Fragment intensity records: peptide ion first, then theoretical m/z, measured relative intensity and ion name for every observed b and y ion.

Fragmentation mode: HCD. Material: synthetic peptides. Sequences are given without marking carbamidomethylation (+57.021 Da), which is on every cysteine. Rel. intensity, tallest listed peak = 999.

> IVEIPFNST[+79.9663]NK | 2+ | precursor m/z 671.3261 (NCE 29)
887.366 Th / 999 = y7;
342.202 Th / 809 = b3;
213.160 Th / 500 = b2;
1000.450 Th / 150 = y8;
1129.493 Th / 140 = y9;
444.187 Th / 90 = y7²⁺;
455.286 Th / 70 = b4;
147.113 Th / 60 = y1;
500.729 Th / 40 = y8²⁺;
643.245 Th / 40 = y5;
261.156 Th / 30 = y2;
1228.561 Th / 30 = y10

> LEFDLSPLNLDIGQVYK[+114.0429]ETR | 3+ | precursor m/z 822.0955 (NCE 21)
923.987 Th / 999 = y15²⁺;
880.471 Th / 979 = y14²⁺;
1111.576 Th / 849 = y18²⁺;
243.134 Th / 619 = b2;
1038.042 Th / 290 = y17²⁺;
980.529 Th / 230 = y16²⁺;
618.313 Th / 220 = b5;
705.345 Th / 200 = b6;
505.229 Th / 180 = b4;
810.410 Th / 120 = y5;
1094.559 Th / 110 = y8;
390.202 Th / 90 = b3;
915.482 Th / 60 = b8;
909.479 Th / 50 = y6;
276.167 Th / 40 = y2;
604.325 Th / 40 = y9²⁺;
775.402 Th / 40 = y12²⁺;
1176.098 Th / 40 = y19²⁺;
405.209 Th / 30 = y3;
547.783 Th / 30 = y8²⁺;
647.347 Th / 30 = y4;
661.839 Th / 30 = y10²⁺;
1029.525 Th / 30 = b9;
1037.537 Th / 30 = y7;
1207.643 Th / 30 = y9;
1257.636 Th / 30 = b11;
175.119 Th / 20 = y1;
405.709 Th / 20 = y5²⁺;
455.243 Th / 20 = y6²⁺;
718.381 Th / 20 = y11²⁺;
1322.670 Th / 20 = y10;
519.272 Th / 10 = y7²⁺;
831.944 Th / 10 = y13²⁺;
1030.539 Th / 10 = b17²⁺

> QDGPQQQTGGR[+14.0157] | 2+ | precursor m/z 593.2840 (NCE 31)
532.284 Th / 999 = y5;
660.342 Th / 829 = y6;
404.225 Th / 799 = y4;
443.230 Th / 569 = y8²⁺;
942.475 Th / 519 = y9;
303.178 Th / 470 = y3;
471.741 Th / 410 = y9²⁺;
398.167 Th / 370 = b4;
885.454 Th / 270 = y8;
244.093 Th / 230 = b2;
788.401 Th / 170 = y7;
1057.502 Th / 120 = y10;
301.114 Th / 110 = b3;
526.226 Th / 100 = b5;
246.156 Th / 90 = y2;
189.135 Th / 30 = y1;
529.255 Th / 30 = y10²⁺

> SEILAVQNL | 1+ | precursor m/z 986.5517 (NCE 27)
514.287 Th / 999 = b5;
330.166 Th / 529 = b3;
613.356 Th / 500 = b6;
443.250 Th / 390 = b4;
374.203 Th / 300 = y3;
473.272 Th / 160 = y4;
217.082 Th / 130 = b2;
246.145 Th / 130 = y2;
741.414 Th / 100 = b7;
855.457 Th / 80 = b8;
544.309 Th / 70 = y5;
657.393 Th / 70 = y6;
132.102 Th / 30 = y1;
770.477 Th / 20 = y7

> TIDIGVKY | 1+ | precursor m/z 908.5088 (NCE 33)
330.166 Th / 999 = b3;
310.176 Th / 939 = y2;
500.271 Th / 490 = b5;
466.266 Th / 420 = y4;
579.350 Th / 400 = y5;
215.139 Th / 230 = b2;
694.377 Th / 220 = y6;
409.245 Th / 120 = y3;
599.340 Th / 120 = b6;
443.250 Th / 60 = b4;
182.081 Th / 20 = y1;
807.461 Th / 20 = y7

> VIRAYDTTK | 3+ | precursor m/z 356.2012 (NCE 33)
147.113 Th / 999 = y1;
484.264 Th / 609 = y8²⁺;
248.160 Th / 470 = y2;
349.208 Th / 380 = y3;
427.722 Th / 190 = y7²⁺;
369.261 Th / 170 = b3;
464.235 Th / 150 = y4;
718.388 Th / 120 = b6;
175.108 Th / 80 = y3²⁺;
440.298 Th / 80 = b4;
698.336 Th / 80 = y6;
185.134 Th / 40 = b3²⁺;
213.160 Th / 30 = b2;
603.361 Th / 30 = b5;
854.437 Th / 20 = y7

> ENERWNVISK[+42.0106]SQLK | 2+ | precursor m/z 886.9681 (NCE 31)
1041.511 Th / 999 = b8;
732.425 Th / 579 = y6;
260.197 Th / 519 = y2;
475.287 Th / 460 = y4;
928.427 Th / 460 = b7;
147.113 Th / 440 = y1;
1128.543 Th / 390 = b9;
1298.649 Th / 290 = b10;
1385.681 Th / 270 = b11;
845.509 Th / 240 = y7;
822.447 Th / 230 = y13²⁺;
829.359 Th / 210 = b6;
529.237 Th / 200 = b4;
1513.739 Th / 190 = b12;
645.393 Th / 180 = y5;
388.255 Th / 150 = y3;
700.904 Th / 120 = y11²⁺;
944.578 Th / 120 = y8;
1626.823 Th / 60 = b13;
693.344 Th / 50 = b11²⁺;
813.915 Th / 50 = b13²⁺;
1058.620 Th / 50 = y9;
464.717 Th / 40 = b7²⁺;
521.259 Th / 40 = b8²⁺;
715.316 Th / 40 = b5;
649.828 Th / 30 = b10²⁺

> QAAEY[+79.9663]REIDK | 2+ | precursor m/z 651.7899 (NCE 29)
1103.477 Th / 999 = y8;
262.140 Th / 899 = y2;
147.113 Th / 749 = y1;
552.242 Th / 719 = y8²⁺;
578.737 Th / 549 = b9²⁺;
452.202 Th / 430 = y6²⁺;
587.761 Th / 380 = y9²⁺;
1174.514 Th / 380 = y9;
903.397 Th / 360 = y6;
200.103 Th / 320 = b2;
1032.440 Th / 290 = y7;
375.224 Th / 240 = y3;
1156.467 Th / 220 = b9;
271.140 Th / 180 = b3

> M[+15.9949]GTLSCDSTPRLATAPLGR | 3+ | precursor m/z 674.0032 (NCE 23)
801.407 Th / 999 = y15²⁺;
857.949 Th / 669 = y16²⁺;
757.891 Th / 420 = y14²⁺;
205.064 Th / 240 = b2;
908.473 Th / 200 = y17²⁺;
306.112 Th / 170 = b3;
620.362 Th / 170 = y12²⁺;
936.983 Th / 130 = y18²⁺;
526.322 Th / 100 = y10²⁺;
677.875 Th / 90 = y13²⁺;
576.846 Th / 50 = y11²⁺;
923.445 Th / 50 = b18²⁺;
419.196 Th / 40 = b4;
506.228 Th / 40 = b5;
614.362 Th / 40 = y6;
175.119 Th / 30 = y1;
703.824 Th / 30 = b13²⁺;
754.348 Th / 20 = b14²⁺

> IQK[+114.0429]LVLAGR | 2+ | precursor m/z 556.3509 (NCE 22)
870.552 Th / 999 = y7;
628.414 Th / 579 = y6;
242.150 Th / 480 = b2;
416.262 Th / 440 = y4;
499.809 Th / 420 = y8²⁺;
484.288 Th / 400 = b3;
515.330 Th / 360 = y5;
303.178 Th / 290 = y3;
696.440 Th / 270 = b5;
435.780 Th / 220 = y7²⁺;
232.140 Th / 210 = y2;
597.372 Th / 190 = b4;
809.524 Th / 170 = b6;
880.561 Th / 150 = b7;
175.119 Th / 60 = y1